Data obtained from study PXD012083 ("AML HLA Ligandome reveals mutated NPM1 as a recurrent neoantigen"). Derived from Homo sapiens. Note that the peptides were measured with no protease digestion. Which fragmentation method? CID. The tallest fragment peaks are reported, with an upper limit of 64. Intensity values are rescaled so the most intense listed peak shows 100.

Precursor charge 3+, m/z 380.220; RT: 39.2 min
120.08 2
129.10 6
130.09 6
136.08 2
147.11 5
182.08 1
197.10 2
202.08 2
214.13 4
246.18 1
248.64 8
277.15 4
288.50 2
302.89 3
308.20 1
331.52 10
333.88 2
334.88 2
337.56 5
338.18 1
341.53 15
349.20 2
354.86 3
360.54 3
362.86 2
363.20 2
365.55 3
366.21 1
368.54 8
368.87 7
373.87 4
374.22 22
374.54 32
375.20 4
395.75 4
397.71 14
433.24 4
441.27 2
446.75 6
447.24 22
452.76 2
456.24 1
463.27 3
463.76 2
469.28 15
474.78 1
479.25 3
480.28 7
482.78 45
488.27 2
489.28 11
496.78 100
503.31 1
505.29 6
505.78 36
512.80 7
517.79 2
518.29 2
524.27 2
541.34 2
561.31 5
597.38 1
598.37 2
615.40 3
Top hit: GRYFGGRVVK
Reliability: confident
PTMs: none | Molecular formula: C52H83N17O12 | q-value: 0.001 | Protein's organism: Homo sapiens | Measured neutral mass: 1137.638 Da | Order not fixed by the main ion series: G1-R2, Y3-F4, G5-R7
Assigned peaks: {"Imm-F": 120.08, "y1-H2O": 129.10, "y1-NH3": 130.09, "Imm-Y": 136.08, "y1": 147.11, "b2-NH3": 197.10, "b2": 214.13, "y2": 246.18, "y6²⁺": 308.20, "a3": 349.20, "precursor-H2O³⁺": 374.22, "precursor-NH3³⁺": 374.54, "b7²⁺": 397.71, "b8²⁺": 447.24, "y8²⁺": 463.27, "b9-NH3²⁺": 488.27, "b9²⁺": 496.78, "b4": 524.27, "y5-NH3": 541.34, "y6-NH3": 598.37, "y6": 615.40}